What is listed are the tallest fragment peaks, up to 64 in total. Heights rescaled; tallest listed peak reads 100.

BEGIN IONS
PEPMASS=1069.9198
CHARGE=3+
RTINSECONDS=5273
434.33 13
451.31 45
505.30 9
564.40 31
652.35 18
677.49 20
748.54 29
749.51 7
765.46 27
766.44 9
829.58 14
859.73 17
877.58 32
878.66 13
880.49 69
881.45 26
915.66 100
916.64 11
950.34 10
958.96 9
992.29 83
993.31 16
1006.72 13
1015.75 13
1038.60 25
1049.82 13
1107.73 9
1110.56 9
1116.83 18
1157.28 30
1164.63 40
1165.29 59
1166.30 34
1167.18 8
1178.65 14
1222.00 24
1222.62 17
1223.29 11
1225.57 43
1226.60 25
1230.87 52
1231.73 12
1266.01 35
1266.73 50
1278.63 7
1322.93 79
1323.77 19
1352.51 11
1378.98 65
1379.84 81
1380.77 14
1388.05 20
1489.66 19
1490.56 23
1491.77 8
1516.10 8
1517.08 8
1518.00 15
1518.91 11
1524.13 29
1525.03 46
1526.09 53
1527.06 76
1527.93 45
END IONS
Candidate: (tmtpro)-EAFLN(deam)TEDK(tmtpro)GDSLDSVEALIK(tmtpro), 0.98
Formula: C123[13C]21H234N26[15N]6O48
Calculated mass: 3206.7380 Da
Share of listed intensity explained: 55%
Backbone bonds with an ion: 17 of 20
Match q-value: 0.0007
Organism: Homo sapiens
Measured neutral mass: 3206.738 Da
Order not shown by the fragments: T6-E7, G10-D11, D14-S15
Explained peaks:
434.33 b1 or y1-NH3
451.31 y1
505.30 b2
564.40 y2
652.35 b3
677.49 y3
748.54 y4
749.51 y4 isotope
765.46 b4
766.44 b4 isotope
829.58 b9^2+
877.58 y5
878.66 y5 isotope
880.49 b5
881.45 b5 isotope
915.66 b11^2+
958.96 b12^2+
992.29 y13^2+
1006.72 b13-H2O^2+
1015.75 b13^2+
1049.82 y14^2+
1107.73 b15-H2O^2+
1110.56 b7
1116.83 b15^2+
1157.28 b16-H2O^2+
1164.63 y16^2+
1178.65 y8
1225.57 b8
1226.60 b8 isotope
1230.87 b17^2+
1266.01 b18^2+
1278.63 y18^2+
1322.93 b19^2+
1352.51 y19^2+
1388.05 y20^2+

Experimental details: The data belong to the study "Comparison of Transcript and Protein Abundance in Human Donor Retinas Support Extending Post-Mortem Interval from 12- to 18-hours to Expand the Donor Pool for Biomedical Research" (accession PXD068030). The sample originates from Homo sapiens. Proteolysis was carried out with trypsin. MS2 spectra: CID, acquired on Orbitrap Eclipse. The fragment scans are low resolution (about ±0.5 m/z).